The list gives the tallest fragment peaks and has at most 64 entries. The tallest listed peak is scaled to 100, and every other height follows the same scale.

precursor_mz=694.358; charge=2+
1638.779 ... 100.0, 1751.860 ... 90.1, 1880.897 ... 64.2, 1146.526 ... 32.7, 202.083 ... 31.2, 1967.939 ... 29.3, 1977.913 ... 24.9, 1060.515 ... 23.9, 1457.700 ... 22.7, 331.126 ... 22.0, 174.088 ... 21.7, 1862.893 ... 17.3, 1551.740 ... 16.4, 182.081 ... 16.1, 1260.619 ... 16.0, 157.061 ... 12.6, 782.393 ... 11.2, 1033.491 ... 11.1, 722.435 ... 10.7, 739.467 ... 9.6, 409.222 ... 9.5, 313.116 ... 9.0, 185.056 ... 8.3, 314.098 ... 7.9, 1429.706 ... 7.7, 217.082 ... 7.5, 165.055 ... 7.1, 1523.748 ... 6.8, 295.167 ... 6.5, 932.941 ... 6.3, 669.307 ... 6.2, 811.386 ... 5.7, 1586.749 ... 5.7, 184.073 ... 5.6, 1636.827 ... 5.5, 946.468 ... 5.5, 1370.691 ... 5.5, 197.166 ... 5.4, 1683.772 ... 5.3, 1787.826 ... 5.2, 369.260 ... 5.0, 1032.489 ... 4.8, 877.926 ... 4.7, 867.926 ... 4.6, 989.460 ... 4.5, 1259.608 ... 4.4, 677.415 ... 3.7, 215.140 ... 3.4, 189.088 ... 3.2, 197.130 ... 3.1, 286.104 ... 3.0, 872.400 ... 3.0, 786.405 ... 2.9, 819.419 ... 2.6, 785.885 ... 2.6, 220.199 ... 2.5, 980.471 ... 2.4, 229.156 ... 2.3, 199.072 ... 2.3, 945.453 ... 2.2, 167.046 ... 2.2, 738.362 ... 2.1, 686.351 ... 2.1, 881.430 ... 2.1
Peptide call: KINSYLMEARY (90%)
Molecular formula: C62H98N16O18S; Theoretical neutral mass: 1386.6966 Da; Order taken from the database: M7-E8, A9-R10
Marked peaks:
182.081: y1
409.222: y3
669.307: y5
782.393: y6
945.453: y7
1032.489: y8
1033.491: b9-NH3
1146.526: y9
1259.608: y10

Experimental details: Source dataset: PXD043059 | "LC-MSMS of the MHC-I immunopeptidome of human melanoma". Species sampled: Homo sapiens. Recorded for this sample: extract: MHC class I immunoprecipitated peptides. Was there a digestion step? No, the peptides were measured without protease treatment. The data come from orbitrap.